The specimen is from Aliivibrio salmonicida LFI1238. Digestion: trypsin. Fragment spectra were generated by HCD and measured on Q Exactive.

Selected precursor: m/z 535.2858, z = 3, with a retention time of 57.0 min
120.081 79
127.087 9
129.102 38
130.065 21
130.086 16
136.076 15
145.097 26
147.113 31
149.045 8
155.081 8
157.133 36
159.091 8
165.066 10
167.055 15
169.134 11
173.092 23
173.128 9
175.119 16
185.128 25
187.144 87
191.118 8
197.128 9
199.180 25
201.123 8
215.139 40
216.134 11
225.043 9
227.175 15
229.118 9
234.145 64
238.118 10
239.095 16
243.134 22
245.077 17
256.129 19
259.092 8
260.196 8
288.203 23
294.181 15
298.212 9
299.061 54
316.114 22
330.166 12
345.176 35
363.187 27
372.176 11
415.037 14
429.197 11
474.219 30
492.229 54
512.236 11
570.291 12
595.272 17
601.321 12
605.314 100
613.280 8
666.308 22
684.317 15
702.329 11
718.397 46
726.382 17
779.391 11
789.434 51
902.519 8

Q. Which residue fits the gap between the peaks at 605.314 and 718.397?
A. The gap equals 113.083 and corresponds to leucine or isoleucine (L/I), which has a residue mass of 113.084.

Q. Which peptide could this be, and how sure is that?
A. ATTLDEALAIIEESK - 0.99

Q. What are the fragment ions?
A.
| m/z | ion |
|---|---|
| 129.102 | y1-H2O |
| 130.086 | y1-NH3 |
| 145.097 | a2 |
| 147.113 | y1 |
| 155.081 | b2-H2O |
| 157.133 | internal AL-CO |
| 173.092 | b2 |
| 185.128 | internal AL |
| 187.144 | internal TL-CO |
| 197.128 | internal TL-H2O |
| 199.180 | internal II-CO |
| 201.123 | internal LD-CO |
| 215.139 | internal TL |
| 216.134 | y2-H2O |
| 227.175 | internal II |
| 229.118 | internal LD |
| 234.145 | y2 |
| 243.134 | internal IE |
| 245.077 | internal DE |
| 256.129 | b3-H2O |
| 259.092 | internal EE |
| 298.212 | internal LAI |
| 316.114 | internal DEA |
| 330.166 | internal TLD |
| 345.176 | y3-H2O |
| 363.187 | y3 |
| 372.176 | internal IEE |
| 429.197 | internal LDEA |
| 474.219 | y4-H2O |
| 492.229 | y4 |
| 605.314 | y5 |
| 613.280 | b6-H2O |
| 684.317 | b7-H2O |
| 702.329 | b7 |
| 718.397 | y6 |
| 789.434 | y7 |
| 902.519 | y8 |